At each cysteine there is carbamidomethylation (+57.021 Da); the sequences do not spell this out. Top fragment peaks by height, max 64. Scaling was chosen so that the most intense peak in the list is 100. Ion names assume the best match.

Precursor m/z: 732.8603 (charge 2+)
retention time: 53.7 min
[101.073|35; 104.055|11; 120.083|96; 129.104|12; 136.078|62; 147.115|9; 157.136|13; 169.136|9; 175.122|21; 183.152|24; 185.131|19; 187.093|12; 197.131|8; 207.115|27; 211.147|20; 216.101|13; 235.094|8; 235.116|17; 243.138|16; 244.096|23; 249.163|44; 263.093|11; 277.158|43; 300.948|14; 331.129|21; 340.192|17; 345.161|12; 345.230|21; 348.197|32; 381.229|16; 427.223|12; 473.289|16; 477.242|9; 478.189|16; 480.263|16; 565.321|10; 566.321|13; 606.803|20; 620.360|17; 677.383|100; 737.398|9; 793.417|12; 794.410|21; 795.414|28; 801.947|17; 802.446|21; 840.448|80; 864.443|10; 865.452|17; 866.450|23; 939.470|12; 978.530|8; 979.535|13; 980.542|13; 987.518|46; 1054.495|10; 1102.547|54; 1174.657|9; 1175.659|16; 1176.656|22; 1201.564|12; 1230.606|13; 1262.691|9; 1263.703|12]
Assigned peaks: y1+ +R (175.12) | y3+ +GL (345.23) | y4+ +Q (473.29) | y5+ +F (620.36) | y6+ +G (677.38) | y7+ +Y (840.45) | y8+ +F (987.52) | y9+ +D (1102.55) | y10+ +Q (1230.61) | y10-H2O++ (606.80) | b3-H2O+ (345.16) | a2+ (207.12) | internal SQ (216.10) | internal QD (244.10) | internal SQD (331.13) | immonium Q (101.07) | immonium F (120.08) | immonium Y (136.08)
Assignment: FSQDFYGFQGLR (prob. 99%)
Modifications: none; Precursor mass error: +15.5 ppm; Intensity explained: 48%; Protein: Putative phosphatidylglycerol lysyltransferase (BTBSAS_260009, A0A1D2JS79); Location: 794-805; Residues the ladder does not order: F1-S2, G10-L11
Probable co-eluting peptide: MMFDGSSIDGFTR (2+), giving b2+ (263.09) | y4+ (480.26) | y7+ (795.41) | y9+ (939.47) | y10+ (1054.50) | y11+ (1201.56)

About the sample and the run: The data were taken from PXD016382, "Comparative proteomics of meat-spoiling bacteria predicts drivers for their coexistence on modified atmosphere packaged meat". Experimental condition: material: bacterial cells; medium: meat simulation medium; time: exponential growth phase. Cleaved with trypsin. Precursors were fragmented using HCD; instrument: Q Exactive HF-X.